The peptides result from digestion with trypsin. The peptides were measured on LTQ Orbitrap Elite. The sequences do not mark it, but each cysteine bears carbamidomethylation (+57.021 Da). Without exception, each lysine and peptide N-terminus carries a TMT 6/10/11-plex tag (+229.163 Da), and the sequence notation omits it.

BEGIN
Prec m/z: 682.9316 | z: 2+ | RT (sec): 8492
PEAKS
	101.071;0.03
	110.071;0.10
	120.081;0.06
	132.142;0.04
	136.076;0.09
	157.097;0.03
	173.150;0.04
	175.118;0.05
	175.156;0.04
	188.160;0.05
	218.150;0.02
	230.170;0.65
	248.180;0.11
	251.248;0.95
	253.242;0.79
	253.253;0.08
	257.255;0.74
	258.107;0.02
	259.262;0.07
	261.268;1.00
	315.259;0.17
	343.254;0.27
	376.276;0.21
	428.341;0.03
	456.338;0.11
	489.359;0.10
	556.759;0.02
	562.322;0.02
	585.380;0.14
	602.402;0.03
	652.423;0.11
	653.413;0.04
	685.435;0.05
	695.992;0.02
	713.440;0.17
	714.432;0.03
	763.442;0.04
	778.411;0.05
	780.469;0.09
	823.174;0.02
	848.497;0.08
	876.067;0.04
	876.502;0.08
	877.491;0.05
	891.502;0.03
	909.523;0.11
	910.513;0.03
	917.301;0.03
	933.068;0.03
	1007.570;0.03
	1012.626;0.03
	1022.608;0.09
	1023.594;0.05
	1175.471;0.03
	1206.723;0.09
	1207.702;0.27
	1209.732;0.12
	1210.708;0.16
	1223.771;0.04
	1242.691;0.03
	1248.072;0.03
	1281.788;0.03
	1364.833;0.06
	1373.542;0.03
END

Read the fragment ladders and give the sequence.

Precursor: m/z 682.9316; charge: 2+; neutral mass: 1363.849 Da.

The y ions, taken from the C-terminus, build up from water plus a proton (19.018):
y1 376.276: +357.258 = K(+229.16)
y2 489.359: +113.083 = L/I
y3 652.423: +163.064 = Y
y5 909.523: +257.100 = possibly A + W, or C(+57.02) + P, or E + Q (order not shown)
y6 1022.608: +113.085 = L/I
Taking the last y ion from MH+ leaves 342.25 = L/I with the terminal +229.16

Series: b; read from: N-terminus; start: a proton (1.007):
b1 343.254: +342.247 = L/I with the terminal +229.16
b2 456.338: +113.084 = L/I
b3 585.380: +129.042 = E
b4 713.440: +128.060 = Q
b5 876.502: +163.062 = Y
What is left from the last b ion to MH+ less water: 470.34 = possibly K(+229.16) + L/I (order not shown)

LIEQYLK is the matched peptide, and its calculated mass is 1363.848 Da. Telling L from I takes more than these masses.

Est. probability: 98%
Peaks accounted for:
  376.276 y1
  489.359 y2
  652.423 y3
  909.523 y5
  1022.608 y6
  343.254 b1
  456.338 b2
  585.380 b3
  713.440 b4
  876.502 b5
  315.259 a1
  428.341 a2
  101.071 imm. Q
  136.076 imm. Y
  230.170 whole tag